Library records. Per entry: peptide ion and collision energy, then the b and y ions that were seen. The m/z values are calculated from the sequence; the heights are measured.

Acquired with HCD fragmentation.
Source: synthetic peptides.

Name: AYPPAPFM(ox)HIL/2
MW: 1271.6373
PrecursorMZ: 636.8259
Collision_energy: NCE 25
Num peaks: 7
235.108 2 b2
245.186 1 y2
471.249 2 y8++
519.776 100 y9++
773.401 2 y6
941.491 5 y8
1038.544 5 y9

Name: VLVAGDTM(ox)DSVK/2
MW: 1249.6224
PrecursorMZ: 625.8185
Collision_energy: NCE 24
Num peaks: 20
147.113 3 y1
213.160 95 b2
312.228 37 b3
333.213 2 y3
383.265 13 b4
434.689 2 y8++
440.287 2 b5
448.240 1 y4
470.208 7 y9++
519.742 53 y10++
555.314 1 b6
576.284 7 y11++
595.276 2 y5
696.323 9 y6
811.350 11 y7
868.372 78 y8
939.409 100 y9
1005.456 2 b10
1038.477 83 y10
1151.561 3 y11

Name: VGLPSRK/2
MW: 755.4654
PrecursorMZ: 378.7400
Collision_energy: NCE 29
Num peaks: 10
147.113 5 y1
157.097 12 b2
244.153 20 y4++
270.181 3 b3
300.695 6 y5++
329.206 3 y6++
390.246 5 y3
487.299 100 y4
600.383 6 y5
657.404 37 y6